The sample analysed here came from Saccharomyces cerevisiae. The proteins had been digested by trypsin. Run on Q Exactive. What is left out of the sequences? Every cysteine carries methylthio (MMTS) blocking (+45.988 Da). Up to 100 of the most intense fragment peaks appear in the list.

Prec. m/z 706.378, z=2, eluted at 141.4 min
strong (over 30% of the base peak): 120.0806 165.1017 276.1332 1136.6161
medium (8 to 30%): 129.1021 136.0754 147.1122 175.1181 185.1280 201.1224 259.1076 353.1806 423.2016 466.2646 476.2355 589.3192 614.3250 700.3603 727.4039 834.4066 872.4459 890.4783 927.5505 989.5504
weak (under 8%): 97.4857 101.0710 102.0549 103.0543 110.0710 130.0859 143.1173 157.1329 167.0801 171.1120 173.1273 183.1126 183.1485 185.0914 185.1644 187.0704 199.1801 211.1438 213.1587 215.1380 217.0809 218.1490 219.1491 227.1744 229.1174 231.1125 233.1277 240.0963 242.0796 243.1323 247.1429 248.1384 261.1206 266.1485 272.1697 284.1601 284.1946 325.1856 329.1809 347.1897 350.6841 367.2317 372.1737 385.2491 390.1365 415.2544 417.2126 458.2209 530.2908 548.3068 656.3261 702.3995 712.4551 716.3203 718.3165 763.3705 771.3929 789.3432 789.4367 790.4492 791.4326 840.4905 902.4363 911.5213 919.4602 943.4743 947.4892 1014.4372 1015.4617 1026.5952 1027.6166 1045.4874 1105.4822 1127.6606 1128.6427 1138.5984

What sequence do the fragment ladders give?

At charge 2+, a precursor m/z of 706.378 gives a neutral mass of 1410.741 Da.

y ions: C-terminus first, starting mass water plus a proton (19.018):
y1 147.1122: +128.0944 = K
y2 218.1490: +71.0368 = A
y3 347.1897: +129.0407 = E
y4 476.2355: +129.0458 = E
y5 589.3192: +113.0837 = L/I
y6 702.3995: +113.0803 = L/I
y7 789.4367: +87.0372 = S
y8 890.4783: +101.0416 = T
y9 989.5504: +99.0721 = V
y10 1136.6161: +147.0657 = F
What is left from the last y ion to MH+: 275.13 = a mass that would fit F + Q, or K + M(+15.99)

b series | from N-terminus | start H+ (1.007):
b2 276.1332: +275.1259 = a mass that would fit F + Q, or K + M(+15.99)
b3 423.2016: +147.0684 = F

Result: [275.1259]FVTSLLEEAK, incomplete where a mass is shown. L is written for L/I.

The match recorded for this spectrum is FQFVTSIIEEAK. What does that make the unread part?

FQ accounts for the 275.1259 gap (calc. 275.127).
The whole peptide comes to 1410.739 Da, against 1410.741 measured.

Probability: 99%
Peak identities: 101.0710 Imm-Q, 102.0549 Imm-E, 120.0806 Imm-F, 129.1021 y1-H2O, 130.0859 y1-NH3, 147.1122 y1, 199.1801 internal-II-CO, 201.1224 y2-NH3, 215.1380 internal-IE-CO, 218.1490 y2, 219.1491 internal-FV-CO, 227.1744 internal-II, 243.1323 internal-IE, 247.1429 internal-FV, 248.1384 a2, 259.1076 b2-NH3, 276.1332 b2, 329.1809 y3-H2O, 347.1897 y3, 372.1737 internal-IEE, 415.2544 internal-TSII, 423.2016 b3, 458.2209 y4-H2O, 476.2355 y4, 589.3192 y5, 702.3995 y6, 789.4367 y7, 890.4783 y8, 989.5504 y9, 1136.6161 y10